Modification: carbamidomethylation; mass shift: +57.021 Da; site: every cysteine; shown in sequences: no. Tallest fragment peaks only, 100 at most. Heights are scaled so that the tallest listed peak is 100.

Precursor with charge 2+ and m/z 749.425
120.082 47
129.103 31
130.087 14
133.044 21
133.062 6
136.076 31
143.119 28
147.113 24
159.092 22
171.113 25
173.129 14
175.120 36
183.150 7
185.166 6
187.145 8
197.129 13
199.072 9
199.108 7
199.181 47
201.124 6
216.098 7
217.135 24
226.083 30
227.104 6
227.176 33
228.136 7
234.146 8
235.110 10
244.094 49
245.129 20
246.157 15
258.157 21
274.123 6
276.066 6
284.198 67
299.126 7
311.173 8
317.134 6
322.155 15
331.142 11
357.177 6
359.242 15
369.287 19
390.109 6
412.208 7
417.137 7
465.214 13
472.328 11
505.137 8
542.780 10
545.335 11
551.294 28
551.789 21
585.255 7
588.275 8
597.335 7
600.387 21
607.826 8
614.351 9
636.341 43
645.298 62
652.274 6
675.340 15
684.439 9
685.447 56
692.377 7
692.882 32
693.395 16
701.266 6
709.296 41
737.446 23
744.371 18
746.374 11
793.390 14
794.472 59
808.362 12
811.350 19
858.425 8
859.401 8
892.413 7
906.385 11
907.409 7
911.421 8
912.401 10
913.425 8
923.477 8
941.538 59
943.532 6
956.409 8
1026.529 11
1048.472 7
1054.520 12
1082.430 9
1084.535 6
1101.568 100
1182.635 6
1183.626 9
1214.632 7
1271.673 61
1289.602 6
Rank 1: ILGICFGHQIIAR (very high, 99%)
Modifications: only the fixed ones; Bond coverage: 12 of 12; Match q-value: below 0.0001; Source protein: Gamma-glutamyl peptidase 1 (GGP1, Q9M0A7); Taxon: Arabidopsis thaliana; Order not fixed by the main ion series: none
Annotated peaks: y(1)+ 175.120 | y(2)+ 246.157 | y(3)+ 359.242 | y(4)+ 472.328 | y(5)+ 600.387 | y(6)+ 737.446 | y(7)+ 794.472 | y(8)+ 941.538 | y(9)+ 1101.568 | y(9)++ 551.294 | y(10)++ 607.826 | y(11)+ 1271.673 | y(11)++ 636.341 | y(12)++ 692.882 | b(2)+ 227.176 | b(3)+ 284.198 | b(9)+ 1026.529 | y(9)-NH3+ 1084.535 | y(9)-NH3++ 542.780 | a(2)+ 199.181 | internal LG-CO 143.119 | internal LG 171.113 | internal IC 274.123 | immonium F 120.082 | immonium C(cam) 133.044

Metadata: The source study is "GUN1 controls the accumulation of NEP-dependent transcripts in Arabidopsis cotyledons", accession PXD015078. This one is from Arabidopsis thaliana. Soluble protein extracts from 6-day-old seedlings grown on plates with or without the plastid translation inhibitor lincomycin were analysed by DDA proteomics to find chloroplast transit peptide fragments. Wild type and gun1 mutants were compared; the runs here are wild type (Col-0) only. The sample: strain: Col-0; genotype: wild type; material: seedlings (cotyledons); treatment: none (no lincomycin); time: 6 days after sowing; extract: soluble protein fraction. Protease: trypsin. The spectra were recorded on Q Exactive.